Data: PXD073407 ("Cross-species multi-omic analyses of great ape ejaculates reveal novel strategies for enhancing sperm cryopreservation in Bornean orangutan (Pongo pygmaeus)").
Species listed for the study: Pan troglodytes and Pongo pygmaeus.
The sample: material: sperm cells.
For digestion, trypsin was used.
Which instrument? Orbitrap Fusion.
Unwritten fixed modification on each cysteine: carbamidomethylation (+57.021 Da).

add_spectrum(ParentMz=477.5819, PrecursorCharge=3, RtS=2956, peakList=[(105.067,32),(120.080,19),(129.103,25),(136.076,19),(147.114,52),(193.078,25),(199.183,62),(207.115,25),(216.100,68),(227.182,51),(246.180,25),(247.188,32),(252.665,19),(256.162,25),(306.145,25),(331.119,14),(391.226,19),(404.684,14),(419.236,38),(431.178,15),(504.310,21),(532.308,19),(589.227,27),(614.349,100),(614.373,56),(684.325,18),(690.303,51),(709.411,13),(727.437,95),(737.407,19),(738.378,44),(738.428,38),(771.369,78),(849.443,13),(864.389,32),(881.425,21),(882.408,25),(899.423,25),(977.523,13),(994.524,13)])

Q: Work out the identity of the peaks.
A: 147.114 y1 +K, 684.325 y5, 771.369 y6 +S, 899.423 y7 +Q, 256.162 b3 +IAA, 419.236 b4 +Y, 532.308 b5 +L, 129.103 y1-H2O, 881.425 y7-H2O, 882.408 y7-NH3, 306.145 internal AAY, 120.080 Imm-F, 136.076 Imm-Y

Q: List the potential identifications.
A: IAAYLQSDQFFK 0.99

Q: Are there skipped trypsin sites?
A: The peptide contains none.